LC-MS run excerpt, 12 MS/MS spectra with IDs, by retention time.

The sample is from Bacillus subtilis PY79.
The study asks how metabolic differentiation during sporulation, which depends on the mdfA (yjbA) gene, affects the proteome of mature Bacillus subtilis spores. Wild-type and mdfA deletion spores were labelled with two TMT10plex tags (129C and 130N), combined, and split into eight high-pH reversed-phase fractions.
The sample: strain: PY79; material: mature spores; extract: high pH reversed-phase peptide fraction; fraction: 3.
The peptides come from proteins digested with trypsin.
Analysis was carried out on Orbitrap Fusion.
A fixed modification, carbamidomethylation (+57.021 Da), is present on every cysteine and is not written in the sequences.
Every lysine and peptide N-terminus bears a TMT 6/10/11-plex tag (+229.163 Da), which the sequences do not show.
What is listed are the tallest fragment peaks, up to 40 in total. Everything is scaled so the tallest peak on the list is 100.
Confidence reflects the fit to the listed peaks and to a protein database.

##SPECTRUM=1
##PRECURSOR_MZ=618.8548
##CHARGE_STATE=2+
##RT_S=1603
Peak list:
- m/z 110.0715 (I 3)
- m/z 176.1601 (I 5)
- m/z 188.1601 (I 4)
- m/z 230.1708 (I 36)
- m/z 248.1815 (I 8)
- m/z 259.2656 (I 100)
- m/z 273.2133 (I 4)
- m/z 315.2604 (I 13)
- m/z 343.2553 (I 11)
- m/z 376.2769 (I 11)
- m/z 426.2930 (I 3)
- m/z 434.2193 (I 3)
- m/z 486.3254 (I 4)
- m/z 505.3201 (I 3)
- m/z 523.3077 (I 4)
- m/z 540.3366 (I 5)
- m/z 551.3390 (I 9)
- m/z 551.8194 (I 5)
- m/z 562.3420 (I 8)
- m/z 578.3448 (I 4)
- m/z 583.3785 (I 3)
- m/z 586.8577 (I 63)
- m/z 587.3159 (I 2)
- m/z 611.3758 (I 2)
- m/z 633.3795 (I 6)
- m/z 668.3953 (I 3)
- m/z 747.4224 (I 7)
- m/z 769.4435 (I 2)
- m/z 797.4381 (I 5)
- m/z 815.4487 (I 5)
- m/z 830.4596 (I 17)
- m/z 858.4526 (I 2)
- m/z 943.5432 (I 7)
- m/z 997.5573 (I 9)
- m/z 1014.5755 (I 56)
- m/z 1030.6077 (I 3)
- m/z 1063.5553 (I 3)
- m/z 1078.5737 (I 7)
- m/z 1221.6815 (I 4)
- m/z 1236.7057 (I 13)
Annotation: 376.28 (y1 +K), 505.32 (y2 +E), 562.34 (y3 +G), 633.38 (y4 +A), 747.42 (y5 +N), 343.26 (b1 +L), 830.46 (y6-CH4SO), 426.29 (b2-CH4SO), 540.34 (b3-CH4SO), 611.38 (b4-CH4SO), 668.40 (b5-CH4SO), 797.44 (b6-CH4SO), 315.26 (a1), 586.86 (parent-CH4SO 2+), 1236.71 (parent), 230.17 (intact tag)
Possible peptides:
1) LM(+15.99)NAGEK (0.90)
Modifications: oxidation on M2 | Formula: C47[13C]8H95N11[15N]2O16S | Backbone bonds with an ion: 6 of 6 | Order not shown by the fragments: none

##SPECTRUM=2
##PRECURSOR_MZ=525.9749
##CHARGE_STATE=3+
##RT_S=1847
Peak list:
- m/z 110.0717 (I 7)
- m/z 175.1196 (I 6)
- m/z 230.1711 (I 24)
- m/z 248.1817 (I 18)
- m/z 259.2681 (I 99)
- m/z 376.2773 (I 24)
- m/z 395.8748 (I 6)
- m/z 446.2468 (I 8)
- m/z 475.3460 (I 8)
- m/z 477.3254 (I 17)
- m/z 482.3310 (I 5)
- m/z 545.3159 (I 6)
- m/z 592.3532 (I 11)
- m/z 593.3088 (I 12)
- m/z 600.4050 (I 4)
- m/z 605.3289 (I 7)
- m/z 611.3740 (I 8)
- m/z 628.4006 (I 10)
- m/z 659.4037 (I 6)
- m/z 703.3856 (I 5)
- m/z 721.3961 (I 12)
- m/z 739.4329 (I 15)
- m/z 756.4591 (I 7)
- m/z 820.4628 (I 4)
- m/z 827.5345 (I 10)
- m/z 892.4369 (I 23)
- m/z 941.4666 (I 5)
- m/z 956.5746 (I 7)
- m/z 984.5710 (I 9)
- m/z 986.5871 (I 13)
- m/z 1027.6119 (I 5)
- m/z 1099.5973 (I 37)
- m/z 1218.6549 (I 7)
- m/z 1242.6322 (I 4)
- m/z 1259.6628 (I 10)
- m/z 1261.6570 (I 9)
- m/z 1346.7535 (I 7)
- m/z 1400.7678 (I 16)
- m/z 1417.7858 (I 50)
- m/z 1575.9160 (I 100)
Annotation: 376.28 (y1 +K), 477.33 (y2 +T), 592.35 (y3 +D), 721.40 (y4 +E), 820.46 (y5 +V), 628.40 (b3 +LRE), 756.46 (b4 +Q), 984.57 (b6 +VE), 1099.60 (b7 +D), 703.39 (y4-H2O), 482.33 (b2-NH3), 611.37 (b3-NH3), 739.43 (b4-NH3), 600.41 (a3), 956.57 (a6), 1575.92 (parent), 230.17 (intact tag)
Possible peptides:
1) LREQVEDTK (0.99)
Modifications: only the fixed ones | Formula: C62[13C]8H120N16[15N]2O22 | Backbone bonds with an ion: 6 of 8 | Order not shown by the fragments: L1-E3

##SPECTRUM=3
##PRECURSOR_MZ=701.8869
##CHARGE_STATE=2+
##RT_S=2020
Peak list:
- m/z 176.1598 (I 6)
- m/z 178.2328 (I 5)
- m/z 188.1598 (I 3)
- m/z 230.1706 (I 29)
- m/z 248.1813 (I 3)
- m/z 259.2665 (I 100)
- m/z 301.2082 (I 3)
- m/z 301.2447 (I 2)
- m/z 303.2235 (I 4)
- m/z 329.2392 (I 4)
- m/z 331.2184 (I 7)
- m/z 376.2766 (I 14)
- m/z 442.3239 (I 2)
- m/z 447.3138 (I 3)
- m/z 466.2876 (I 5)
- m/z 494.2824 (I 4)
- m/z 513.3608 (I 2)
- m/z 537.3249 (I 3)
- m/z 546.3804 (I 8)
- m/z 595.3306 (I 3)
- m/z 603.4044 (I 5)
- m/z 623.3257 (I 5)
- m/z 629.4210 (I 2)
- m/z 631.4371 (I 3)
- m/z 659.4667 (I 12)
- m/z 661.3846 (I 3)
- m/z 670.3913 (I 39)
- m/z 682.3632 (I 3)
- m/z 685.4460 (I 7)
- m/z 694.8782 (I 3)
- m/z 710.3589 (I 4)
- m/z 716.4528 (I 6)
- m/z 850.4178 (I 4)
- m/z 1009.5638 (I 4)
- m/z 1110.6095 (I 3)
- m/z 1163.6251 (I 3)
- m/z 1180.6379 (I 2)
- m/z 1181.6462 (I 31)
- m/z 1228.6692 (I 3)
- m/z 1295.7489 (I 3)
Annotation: 376.28 (y1 +K), 546.38 (y3 +GI), 331.22 (b1 +T), 494.28 (b2 +Y), 623.33 (b3 +E), 710.36 (b4 +S), 629.42 (y4-CH4SO), 716.45 (y5-CH4SO), 850.42 (b6-CH4SO), 303.22 (a1), 466.29 (a2), 595.33 (a3), 682.36 (a4), 230.17 (intact tag)
Possible peptides:
1) TYESM(+15.99)GIK (0.99)
Modifications: oxidation on M5 | Formula: C56[13C]8H105N11[15N]2O19S | Backbone bonds with an ion: 6 of 7 | Order not shown by the fragments: G6-I7

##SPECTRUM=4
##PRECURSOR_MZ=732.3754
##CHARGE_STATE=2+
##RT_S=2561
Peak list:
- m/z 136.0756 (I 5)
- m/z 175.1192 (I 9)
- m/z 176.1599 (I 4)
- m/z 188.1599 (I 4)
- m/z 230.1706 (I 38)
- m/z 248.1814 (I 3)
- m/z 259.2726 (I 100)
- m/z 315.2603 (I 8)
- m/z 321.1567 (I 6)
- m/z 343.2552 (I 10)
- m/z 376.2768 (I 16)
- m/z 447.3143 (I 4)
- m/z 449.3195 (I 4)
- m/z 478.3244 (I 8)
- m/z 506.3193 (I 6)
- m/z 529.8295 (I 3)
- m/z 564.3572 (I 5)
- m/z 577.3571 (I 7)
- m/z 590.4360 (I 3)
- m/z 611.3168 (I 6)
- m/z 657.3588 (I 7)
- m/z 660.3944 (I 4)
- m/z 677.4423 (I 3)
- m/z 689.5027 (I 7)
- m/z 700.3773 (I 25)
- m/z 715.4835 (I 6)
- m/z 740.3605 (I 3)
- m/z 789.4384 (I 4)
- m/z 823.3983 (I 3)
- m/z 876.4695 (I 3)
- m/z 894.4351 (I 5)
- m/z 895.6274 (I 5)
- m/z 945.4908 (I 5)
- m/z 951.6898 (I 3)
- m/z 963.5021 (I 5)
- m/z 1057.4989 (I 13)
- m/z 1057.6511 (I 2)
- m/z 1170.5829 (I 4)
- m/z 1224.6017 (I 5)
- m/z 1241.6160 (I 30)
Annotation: 175.12 (y1 +R), 611.32 (y5), 740.36 (y6 +E), 343.26 (b1 +L), 506.32 (b2 +Y), 577.36 (b3 +A), 321.16 (y2-NH3), 823.40 (y7-CH4SO), 894.44 (y8-CH4SO), 1057.50 (y9-CH4SO), 660.39 (b4-CH4SO), 789.44 (b5-CH4SO), 876.47 (b6-CH4SO), 963.50 (b7-CH4SO), 315.26 (a1), 478.32 (a2), 700.38 (parent-CH4SO 2+), 136.08 (Y immonium), 230.17 (intact tag)
Possible peptides:
1) LYAM(+15.99)ESSVYR (0.99)
Modifications: oxidation on M4 | Formula: C62[13C]4H103N14[15N]O20S | Backbone bonds with an ion: 6 of 9 | Order not shown by the fragments: S6-Y9

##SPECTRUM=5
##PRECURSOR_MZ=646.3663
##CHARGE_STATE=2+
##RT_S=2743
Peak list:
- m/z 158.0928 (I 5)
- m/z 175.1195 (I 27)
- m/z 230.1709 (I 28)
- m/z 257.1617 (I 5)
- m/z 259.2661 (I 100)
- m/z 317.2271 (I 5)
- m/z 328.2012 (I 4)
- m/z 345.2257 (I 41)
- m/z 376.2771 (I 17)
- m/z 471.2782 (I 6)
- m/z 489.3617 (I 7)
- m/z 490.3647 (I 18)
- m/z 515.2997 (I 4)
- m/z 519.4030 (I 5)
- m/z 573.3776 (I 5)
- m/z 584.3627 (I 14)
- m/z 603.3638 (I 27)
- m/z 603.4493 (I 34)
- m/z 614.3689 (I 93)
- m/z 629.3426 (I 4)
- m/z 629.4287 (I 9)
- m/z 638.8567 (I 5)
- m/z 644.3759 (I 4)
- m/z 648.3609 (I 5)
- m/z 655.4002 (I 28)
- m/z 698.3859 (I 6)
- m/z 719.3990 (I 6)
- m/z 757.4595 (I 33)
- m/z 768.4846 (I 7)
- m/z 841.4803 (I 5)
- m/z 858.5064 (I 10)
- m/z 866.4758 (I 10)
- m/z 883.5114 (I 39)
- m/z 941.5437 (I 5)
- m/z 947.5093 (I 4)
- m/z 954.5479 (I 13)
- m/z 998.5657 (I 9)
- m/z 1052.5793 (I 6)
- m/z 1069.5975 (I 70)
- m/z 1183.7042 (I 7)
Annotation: 175.12 (y1 +R), 345.23 (y3 +AV), 644.38 (y6 +AID), 757.46 (y7 +L), 858.51 (y8 +T), 648.36 (b4), 719.40 (b5 +A), 947.51 (b7 +ID), 158.09 (y1-NH3), 257.16 (y2-NH3), 328.20 (y3-NH3), 841.48 (y8-NH3), 941.54 (y9-CH4SO), 471.28 (b3-CH4SO), 584.36 (b4-CH4SO), 655.40 (b5-CH4SO), 768.48 (b6-CH4SO), 883.51 (b7-CH4SO), 954.55 (b8-CH4SO), 614.37 (parent-CH4SO 2+), 230.17 (intact tag)
Possible peptides:
1) GM(+15.99)TLAIDAVR (0.99)
Modifications: oxidation on M2 | Formula: C52[13C]4H99N14[15N]O17S | Backbone bonds with an ion: 6 of 9 | Order not shown by the fragments: G1-M2, I6-D7, A8-V9

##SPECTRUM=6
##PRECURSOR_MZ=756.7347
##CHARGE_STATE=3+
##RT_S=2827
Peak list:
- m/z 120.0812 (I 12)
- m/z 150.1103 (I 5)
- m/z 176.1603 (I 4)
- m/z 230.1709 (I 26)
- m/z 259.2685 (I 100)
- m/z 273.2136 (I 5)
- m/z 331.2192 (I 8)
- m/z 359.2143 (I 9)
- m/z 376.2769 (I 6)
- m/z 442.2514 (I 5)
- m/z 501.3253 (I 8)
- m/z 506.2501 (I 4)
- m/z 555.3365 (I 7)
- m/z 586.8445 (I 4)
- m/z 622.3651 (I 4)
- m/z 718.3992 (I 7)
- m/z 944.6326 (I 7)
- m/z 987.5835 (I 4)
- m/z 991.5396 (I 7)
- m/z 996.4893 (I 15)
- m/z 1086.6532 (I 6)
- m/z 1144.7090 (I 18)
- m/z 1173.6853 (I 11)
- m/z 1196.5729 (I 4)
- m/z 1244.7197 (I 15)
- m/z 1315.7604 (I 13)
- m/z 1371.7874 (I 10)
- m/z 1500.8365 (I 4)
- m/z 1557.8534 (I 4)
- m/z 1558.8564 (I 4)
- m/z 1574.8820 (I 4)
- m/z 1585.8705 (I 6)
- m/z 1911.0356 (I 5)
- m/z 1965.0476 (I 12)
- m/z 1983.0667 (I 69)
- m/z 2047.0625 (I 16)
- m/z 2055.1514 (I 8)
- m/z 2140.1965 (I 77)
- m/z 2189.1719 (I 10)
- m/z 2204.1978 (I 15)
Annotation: 376.28 (y1 +K), 359.21 (b1 +E), 506.25 (b2 +M(+15.99)), 944.63 (y4-CH4SO), 1144.71 (y6-CH4SO), 1585.87 (y9-CH4SO), 442.25 (b2-CH4SO), 555.34 (b3-CH4SO), 718.40 (b4-CH4SO), 996.49 (b6-CH4SO), 1196.57 (b8-CH4SO), 331.22 (a1), 230.17 (intact tag)
Possible peptides:
1) EM(+15.99)IYYDAEQM(+15.99)KK (0.90)
Modifications: oxidation on M2 and oxidation on M10 | Formula: C92[13C]12H165N18[15N]3O30S2 | Backbone bonds with an ion: 3 of 11 | Order not shown by the fragments: I3-K11

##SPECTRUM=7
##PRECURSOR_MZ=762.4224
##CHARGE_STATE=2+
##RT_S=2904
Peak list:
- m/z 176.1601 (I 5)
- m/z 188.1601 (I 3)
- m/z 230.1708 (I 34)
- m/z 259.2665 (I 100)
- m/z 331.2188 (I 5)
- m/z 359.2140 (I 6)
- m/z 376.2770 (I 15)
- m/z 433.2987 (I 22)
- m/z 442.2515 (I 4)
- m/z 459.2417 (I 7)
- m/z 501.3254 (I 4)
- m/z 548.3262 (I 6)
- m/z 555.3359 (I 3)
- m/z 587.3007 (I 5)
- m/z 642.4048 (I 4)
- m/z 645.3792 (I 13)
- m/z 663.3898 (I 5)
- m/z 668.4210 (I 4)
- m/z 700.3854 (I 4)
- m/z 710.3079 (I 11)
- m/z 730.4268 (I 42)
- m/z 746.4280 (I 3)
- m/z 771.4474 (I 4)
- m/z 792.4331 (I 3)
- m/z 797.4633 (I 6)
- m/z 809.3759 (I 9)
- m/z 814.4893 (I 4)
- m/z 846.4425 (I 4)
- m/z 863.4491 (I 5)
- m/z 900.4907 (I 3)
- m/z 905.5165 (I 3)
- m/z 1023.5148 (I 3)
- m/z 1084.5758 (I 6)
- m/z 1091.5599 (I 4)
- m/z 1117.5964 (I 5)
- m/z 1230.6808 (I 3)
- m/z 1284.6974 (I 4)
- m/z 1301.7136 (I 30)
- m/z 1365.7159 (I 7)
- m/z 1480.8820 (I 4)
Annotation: 376.28 (y1 +K), 663.39 (y4 +ATD), 792.43 (y5 +E), 905.52 (y6 +L), 359.21 (b1 +E), 645.38 (y4-H2O), 442.25 (b2-CH4SO), 555.34 (b3-CH4SO), 668.42 (b4-CH4SO), 797.46 (b5-CH4SO), 1084.58 (b8-CH4SO), 331.22 (a1), 730.43 (parent-CH4SO 2+), 230.17 (intact tag)
Possible peptides:
1) EM(+15.99)ILEATDK (0.90)
Modifications: oxidation on M2 | Formula: C60[13C]8H116N12[15N]2O22S | Backbone bonds with an ion: 5 of 8 | Order not shown by the fragments: M2-I3, A6-D8
Likely interfering peptide: EM(+15.99)GM(+15.99)VITACANVTPDGK/3 at m/z 762.05, with 433.30 (y2), 548.33 (y3), 710.31 (b4), 746.43 (y5), 809.38 (b5), 1023.51 (b7)

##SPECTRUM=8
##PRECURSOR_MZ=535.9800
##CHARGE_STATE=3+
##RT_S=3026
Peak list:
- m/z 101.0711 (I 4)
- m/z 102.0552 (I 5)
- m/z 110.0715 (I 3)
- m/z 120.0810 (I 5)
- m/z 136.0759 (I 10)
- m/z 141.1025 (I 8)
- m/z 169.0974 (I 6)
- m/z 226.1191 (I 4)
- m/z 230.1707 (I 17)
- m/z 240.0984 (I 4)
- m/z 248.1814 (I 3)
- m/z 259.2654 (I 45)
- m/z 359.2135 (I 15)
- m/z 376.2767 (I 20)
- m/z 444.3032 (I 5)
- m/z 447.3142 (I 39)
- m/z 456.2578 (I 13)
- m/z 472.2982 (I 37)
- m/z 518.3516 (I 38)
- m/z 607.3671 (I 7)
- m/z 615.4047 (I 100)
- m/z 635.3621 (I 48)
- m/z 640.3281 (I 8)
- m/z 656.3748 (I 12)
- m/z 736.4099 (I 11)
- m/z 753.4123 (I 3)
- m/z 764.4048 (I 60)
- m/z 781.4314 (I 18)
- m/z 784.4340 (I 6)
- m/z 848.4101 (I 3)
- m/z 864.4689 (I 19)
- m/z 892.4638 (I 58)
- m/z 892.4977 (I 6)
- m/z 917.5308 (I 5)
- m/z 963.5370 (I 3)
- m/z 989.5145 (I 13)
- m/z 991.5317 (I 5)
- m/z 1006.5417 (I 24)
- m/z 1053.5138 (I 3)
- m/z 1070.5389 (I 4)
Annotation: 376.28 (y1 +K), 447.31 (y2 +A), 518.35 (y3 +A), 615.40 (y4 +P), 359.21 (b1 +E), 472.30 (b2 +L), 635.36 (b3 +Y), 764.40 (b4 +E), 892.46 (b5 +Q), 991.53 (b6 +V), 444.30 (a2), 607.37 (a3), 736.41 (a4), 864.47 (a5), 963.54 (a6), 141.10 (internal PA-CO), 169.10 (internal PA), 101.07 (Q immonium), 102.06 (E immonium), 136.08 (Y immonium), 230.17 (intact tag)
Possible peptides:
1) ELYEQVPAAK (0.99)
Modifications: only the fixed ones | Formula: C68[13C]8H122N14[15N]2O21 | Backbone bonds with an ion: 9 of 9 | Order not shown by the fragments: none

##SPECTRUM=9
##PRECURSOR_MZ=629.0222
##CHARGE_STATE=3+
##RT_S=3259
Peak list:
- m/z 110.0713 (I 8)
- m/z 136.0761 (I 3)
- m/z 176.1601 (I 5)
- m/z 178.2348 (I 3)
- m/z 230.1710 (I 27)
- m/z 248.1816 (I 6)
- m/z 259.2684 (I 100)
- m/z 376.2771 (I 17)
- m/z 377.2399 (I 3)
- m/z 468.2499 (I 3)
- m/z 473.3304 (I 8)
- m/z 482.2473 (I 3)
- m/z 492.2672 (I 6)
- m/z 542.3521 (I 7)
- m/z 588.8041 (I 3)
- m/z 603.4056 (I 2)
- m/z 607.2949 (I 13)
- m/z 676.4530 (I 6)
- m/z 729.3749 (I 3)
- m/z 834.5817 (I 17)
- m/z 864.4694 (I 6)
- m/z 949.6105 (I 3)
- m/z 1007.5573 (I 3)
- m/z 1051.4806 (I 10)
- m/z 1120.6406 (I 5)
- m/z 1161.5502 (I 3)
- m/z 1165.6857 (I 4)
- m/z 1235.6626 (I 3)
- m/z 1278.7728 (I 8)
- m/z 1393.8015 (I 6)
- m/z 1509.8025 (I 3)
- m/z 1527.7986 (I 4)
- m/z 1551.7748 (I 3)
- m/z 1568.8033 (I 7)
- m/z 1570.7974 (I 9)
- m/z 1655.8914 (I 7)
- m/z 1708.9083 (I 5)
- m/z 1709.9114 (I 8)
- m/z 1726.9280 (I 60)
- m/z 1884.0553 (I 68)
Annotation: 376.28 (y1 +K), 834.58 (y3 +TK), 949.61 (y4 +D), 1165.69 (y6 +SE), 1278.77 (y7 +L), 1393.80 (y8 +D), 377.24 (b1 +F), 492.27 (b2 +D), 607.29 (b3 +D), 1051.48 (b7), 230.17 (intact tag)
Possible peptides:
1) FDDLSEDTKK (0.99)
Modifications: only the fixed ones | Formula: C75[13C]12H140N15[15N]3O27 | Backbone bonds with an ion: 7 of 9 | Order not shown by the fragments: S5-E6, T8-K9

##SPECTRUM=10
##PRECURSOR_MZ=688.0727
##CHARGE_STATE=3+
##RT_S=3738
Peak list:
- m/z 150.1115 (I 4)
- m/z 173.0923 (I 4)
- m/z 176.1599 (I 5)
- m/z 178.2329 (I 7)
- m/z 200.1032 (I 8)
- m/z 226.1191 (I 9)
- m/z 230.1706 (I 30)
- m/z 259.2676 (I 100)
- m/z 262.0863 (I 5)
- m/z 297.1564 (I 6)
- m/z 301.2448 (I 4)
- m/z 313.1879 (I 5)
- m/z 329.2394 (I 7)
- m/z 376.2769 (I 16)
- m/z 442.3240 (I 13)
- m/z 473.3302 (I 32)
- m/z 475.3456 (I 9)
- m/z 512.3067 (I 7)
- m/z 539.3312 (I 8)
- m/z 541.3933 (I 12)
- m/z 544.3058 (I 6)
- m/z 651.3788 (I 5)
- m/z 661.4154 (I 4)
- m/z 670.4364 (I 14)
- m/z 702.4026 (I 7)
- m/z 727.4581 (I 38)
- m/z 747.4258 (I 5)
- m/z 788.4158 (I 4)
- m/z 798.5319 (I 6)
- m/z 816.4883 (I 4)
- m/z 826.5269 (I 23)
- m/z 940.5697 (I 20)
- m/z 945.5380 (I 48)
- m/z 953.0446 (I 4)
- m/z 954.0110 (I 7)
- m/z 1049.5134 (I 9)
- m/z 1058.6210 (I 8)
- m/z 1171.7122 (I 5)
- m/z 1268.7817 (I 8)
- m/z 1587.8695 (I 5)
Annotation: 376.28 (y1 +K), 475.35 (y2 +V), 661.42 (y4 +AD), 945.54 (b4), 1058.62 (b5 +I), 1171.71 (b6 +L), 1587.87 (b10), 230.17 (intact tag)
Possible peptides:
1) DKQDILETADVK (0.99)
Modifications: only the fixed ones | Formula: C82[13C]12H159N18[15N]3O29 | Backbone bonds with an ion: 6 of 11 | Order not shown by the fragments: D1-D4, E7-T8, A9-D10

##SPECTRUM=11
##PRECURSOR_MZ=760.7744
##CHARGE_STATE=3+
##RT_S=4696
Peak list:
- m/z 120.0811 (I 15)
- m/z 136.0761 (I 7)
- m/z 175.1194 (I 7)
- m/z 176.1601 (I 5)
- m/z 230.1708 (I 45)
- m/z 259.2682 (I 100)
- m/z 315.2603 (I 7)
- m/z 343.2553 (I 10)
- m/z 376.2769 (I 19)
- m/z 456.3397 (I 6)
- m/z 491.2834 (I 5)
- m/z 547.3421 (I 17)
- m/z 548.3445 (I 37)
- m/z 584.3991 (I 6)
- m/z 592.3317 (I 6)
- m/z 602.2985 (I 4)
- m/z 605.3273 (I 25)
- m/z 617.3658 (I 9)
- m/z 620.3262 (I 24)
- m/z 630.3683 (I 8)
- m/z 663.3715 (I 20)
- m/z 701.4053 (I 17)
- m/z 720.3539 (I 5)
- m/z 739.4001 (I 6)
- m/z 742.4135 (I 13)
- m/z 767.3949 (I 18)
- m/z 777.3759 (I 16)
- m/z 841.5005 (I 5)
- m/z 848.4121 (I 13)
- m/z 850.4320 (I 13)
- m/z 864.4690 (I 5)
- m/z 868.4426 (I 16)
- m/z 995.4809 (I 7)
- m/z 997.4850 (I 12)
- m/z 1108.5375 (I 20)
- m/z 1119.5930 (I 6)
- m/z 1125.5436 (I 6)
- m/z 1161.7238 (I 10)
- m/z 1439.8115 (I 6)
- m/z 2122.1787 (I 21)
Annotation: 376.28 (y1 +K), 1161.72 (y6), 1439.81 (y8 +YD), 343.26 (b1 +L), 456.34 (b2 +I), 584.40 (b3 +Q), 841.50 (b6 +AAD), 1119.59 (b8 +YD), 630.37 (y7-NH3 2+), 315.26 (a1), 136.08 (Y immonium), 230.17 (intact tag)
Possible peptides:
1) LIQAADYDVEKAEK (0.90)
Modifications: only the fixed ones | Formula: C94[13C]12H173N20[15N]3O31 | Backbone bonds with an ion: 6 of 13 | Order not shown by the fragments: A4-D6, Y7-D8, V9-E13

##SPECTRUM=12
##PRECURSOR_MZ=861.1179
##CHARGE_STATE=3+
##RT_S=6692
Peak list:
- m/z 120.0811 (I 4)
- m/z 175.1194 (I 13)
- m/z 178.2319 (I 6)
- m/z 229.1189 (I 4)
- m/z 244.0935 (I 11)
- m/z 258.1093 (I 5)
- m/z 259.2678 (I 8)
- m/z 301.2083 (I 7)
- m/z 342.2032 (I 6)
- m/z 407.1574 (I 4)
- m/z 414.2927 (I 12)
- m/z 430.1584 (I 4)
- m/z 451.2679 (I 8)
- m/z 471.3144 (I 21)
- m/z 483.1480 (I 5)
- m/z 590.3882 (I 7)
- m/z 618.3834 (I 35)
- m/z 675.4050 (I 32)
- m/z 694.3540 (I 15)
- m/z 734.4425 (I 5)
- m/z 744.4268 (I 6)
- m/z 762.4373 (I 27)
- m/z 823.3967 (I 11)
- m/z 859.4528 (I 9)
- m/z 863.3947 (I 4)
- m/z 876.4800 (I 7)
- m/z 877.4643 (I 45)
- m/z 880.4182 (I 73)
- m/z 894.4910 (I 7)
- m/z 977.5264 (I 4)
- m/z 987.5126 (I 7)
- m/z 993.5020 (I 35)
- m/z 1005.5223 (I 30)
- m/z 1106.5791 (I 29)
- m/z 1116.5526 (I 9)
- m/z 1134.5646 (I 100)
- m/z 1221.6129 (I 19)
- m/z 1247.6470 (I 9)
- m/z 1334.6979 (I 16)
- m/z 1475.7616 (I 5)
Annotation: 175.12 (y1 +R), 451.27 (y3 +YL), 694.35 (y5 +NE), 823.40 (y6 +E), 880.42 (y7 +G), 993.50 (y8 +I), 1106.58 (y9 +L), 1221.61 (y10 +D), 1334.70 (y11 +L), 301.21 (b1 +A), 414.29 (b2 +L), 471.31 (b3 +G), 618.38 (b4 +F), 675.41 (b5 +G), 762.44 (b6 +S), 877.46 (b7 +D), 1005.52 (b8 +Q), 1134.56 (b9 +E), 1247.65 (b10 +I), 1475.76 (b12 +LD), 863.39 (y7-NH3), 744.43 (b6-H2O), 859.45 (b7-H2O), 987.51 (b8-H2O), 1116.55 (b9-H2O), 590.39 (a4), 734.44 (a6), 977.53 (a8), 229.12 (internal LD), 244.09 (internal DQ), 258.11 (internal QE), 342.20 (internal ILD), 407.16 (internal NEY), 430.16 (internal GENE), 120.08 (F immonium)
Possible peptides:
1) ALGFGSDQEILDLIGENEYLR (0.99)
Modifications: only the fixed ones | Formula: C112[13C]4H182N27[15N]O38 | Backbone bonds with an ion: 18 of 20 | Order not shown by the fragments: N17-E18, Y19-L20